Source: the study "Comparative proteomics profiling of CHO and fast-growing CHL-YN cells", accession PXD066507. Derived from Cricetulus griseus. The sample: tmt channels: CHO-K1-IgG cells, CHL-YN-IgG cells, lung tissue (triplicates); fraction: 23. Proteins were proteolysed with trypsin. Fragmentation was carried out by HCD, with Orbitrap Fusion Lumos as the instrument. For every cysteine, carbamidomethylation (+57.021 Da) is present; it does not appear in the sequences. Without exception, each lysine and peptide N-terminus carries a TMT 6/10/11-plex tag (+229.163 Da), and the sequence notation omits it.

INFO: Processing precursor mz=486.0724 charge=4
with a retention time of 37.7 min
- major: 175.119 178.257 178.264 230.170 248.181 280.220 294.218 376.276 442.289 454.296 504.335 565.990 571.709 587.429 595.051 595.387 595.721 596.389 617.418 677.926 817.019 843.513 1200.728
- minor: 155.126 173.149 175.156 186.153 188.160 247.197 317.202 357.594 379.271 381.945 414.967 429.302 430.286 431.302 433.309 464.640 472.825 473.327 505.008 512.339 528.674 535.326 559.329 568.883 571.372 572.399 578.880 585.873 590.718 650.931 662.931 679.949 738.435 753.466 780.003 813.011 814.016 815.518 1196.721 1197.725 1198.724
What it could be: {"KPGKPEIQK": 0.99}
Modifications: only the fixed ones
Elemental formula: C78[13C]16H161N17[15N]4O21
Mass error: +0.6 ppm
Neutral mass: 1940.260 Da
Order not shown by the fragments: P2-K4, P5-E6
Fragment matches: 376.28 = y1, 504.34 = y2, 617.42 = y3, 843.51 = y5, 677.93 = y8++, 587.43 = b1, 294.22 = b1++, 662.93 = b6++, 442.29 = b6+++, 230.17 = whole tag